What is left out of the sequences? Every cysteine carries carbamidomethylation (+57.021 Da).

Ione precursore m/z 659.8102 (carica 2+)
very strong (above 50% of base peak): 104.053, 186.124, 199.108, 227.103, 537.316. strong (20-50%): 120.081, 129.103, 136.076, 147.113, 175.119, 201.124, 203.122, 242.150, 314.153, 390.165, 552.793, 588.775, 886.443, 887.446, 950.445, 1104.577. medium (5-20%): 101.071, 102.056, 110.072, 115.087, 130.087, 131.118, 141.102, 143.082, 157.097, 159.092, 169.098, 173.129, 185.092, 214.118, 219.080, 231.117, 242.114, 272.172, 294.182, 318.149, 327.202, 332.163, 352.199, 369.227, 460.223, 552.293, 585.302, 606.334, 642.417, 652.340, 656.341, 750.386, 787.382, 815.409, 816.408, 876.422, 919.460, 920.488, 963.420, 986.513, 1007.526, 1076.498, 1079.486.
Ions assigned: imm(Q) at 101.071, imm(E) at 102.056, imm(M) at 104.053, a2 at 115.087, imm(F) at 120.081, y1-H2O at 129.103, y1-NH3 at 130.087, imm(Y) at 136.076, b2 at 143.082, y1 at 147.113, y2 at 294.182, int PEY at 390.165, y4 at 585.302, y9++ at 588.775, y5 at 656.341, y6 at 787.382, y7 at 950.445, y8 at 1079.486
ID: AAPEYMAYQFK (prob. 0.99)
Modifications: none
Formula: C62H87N13O17S
Matched intensity: 29%
Bonds covered: 8 of 10
Source protein: Glyceraldehyde-3-phosphate dehydrogenase (GAP, D7FSU9)
Residues: 79-89
Neutral mass: 1317.606 Da
Termini: one end was not made by the enzyme

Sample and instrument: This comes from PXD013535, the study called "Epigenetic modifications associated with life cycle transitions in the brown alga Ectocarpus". Source organism: Ectocarpus siliculosus. Histones acid-extracted from isolated nuclei, TCA-precipitated, separated on 14% SDS-PAGE; bands excised and digested with trypsin/LysC (or chymotrypsin, ArgC, elastase); nanoLC-MS/MS on Q Exactive HF-X or TripleTOF 6600, Mascot search. Peptides were generated by digestion with trypsin. Instrument and fragmentation method: Q Exactive HF-X, HCD.